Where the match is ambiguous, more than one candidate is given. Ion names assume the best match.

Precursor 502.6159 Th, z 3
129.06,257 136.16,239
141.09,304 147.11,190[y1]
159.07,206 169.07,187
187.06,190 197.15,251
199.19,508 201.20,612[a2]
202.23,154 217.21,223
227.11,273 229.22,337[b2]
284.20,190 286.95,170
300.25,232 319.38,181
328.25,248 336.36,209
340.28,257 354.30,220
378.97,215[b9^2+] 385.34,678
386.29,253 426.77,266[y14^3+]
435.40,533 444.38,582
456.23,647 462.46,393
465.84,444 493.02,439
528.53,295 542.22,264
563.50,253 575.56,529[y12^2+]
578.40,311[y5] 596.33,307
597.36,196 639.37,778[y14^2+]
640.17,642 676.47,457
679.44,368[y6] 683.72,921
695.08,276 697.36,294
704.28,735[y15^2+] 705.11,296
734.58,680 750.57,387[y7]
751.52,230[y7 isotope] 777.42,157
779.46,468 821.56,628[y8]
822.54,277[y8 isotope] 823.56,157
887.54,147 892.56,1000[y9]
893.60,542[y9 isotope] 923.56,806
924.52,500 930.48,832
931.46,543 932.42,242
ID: VEGAGSIAAATGFVKK
Confidence: confident
Modified residues: none
Elemental formula: C67H112N18O21
Theoretical neutral mass: 1504.8249 Da
Precursor mass error: +0.6 ppm
Intensity explained: 30%
Backbone bonds with an ion: 9 of 15
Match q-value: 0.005
Protein's organism: Homo sapiens
Neutral mass: 1504.826 Da
Order taken from the database: G3-A4, G5-I7, G12-K15

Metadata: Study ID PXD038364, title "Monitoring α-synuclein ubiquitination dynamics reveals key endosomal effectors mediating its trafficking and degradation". Source species: Homo sapiens. Sample conditions: method: HCD, ion trap MS2, MaxQuant peak list partition of pooled runs; content: spectra pooled from all runs. Protease for the digest: trypsin. Fragments were measured at unit resolution, so match them within 0.5 m/z.